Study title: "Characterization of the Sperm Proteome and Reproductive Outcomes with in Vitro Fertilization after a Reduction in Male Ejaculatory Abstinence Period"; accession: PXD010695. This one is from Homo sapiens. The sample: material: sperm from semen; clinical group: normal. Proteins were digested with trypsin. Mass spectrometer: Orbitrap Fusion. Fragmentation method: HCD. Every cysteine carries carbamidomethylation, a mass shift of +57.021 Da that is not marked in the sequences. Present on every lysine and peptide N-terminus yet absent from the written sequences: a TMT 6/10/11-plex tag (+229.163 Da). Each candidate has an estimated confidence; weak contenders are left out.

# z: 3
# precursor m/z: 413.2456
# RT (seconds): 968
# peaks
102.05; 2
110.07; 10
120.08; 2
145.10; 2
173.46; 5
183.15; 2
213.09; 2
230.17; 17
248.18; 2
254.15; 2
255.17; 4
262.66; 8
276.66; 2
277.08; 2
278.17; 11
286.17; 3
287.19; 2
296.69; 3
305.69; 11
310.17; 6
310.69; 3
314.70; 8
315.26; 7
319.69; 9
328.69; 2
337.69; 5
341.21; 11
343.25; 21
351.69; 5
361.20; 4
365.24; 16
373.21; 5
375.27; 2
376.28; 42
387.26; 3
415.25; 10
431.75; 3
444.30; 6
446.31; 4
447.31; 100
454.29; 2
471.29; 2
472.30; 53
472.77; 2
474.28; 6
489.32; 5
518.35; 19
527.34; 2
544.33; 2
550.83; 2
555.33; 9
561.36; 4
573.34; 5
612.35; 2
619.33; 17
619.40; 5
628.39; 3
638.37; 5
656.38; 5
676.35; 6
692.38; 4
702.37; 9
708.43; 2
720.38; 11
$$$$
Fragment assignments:
376.28,y1
447.31,y2
518.35,y3
619.40,y4
343.25,b1
472.30,b2
619.33,b3
720.38,b4
454.29,b2-H2O
555.33,b3-CH4SO
656.38,b4-CH4SO
702.37,b4-H2O
315.26,a1
444.30,a2
692.38,a4
277.08,EM(ox) internal
102.05,E immonium
230.17,tag ion
Proposed sequence: LEM(ox)TAAK (prob. 99%)
Molecular formula: C48[13C]8H98N10[15N]2O16S | Calculated monoisotopic mass: 1236.7154 Da | Backbone bonds with an ion: 6 of 6 | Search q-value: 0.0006 | From protein: A-kinase anchor protein 4 (AKAP4, Q5JQC9) | Precursor neutral mass: 1236.715 Da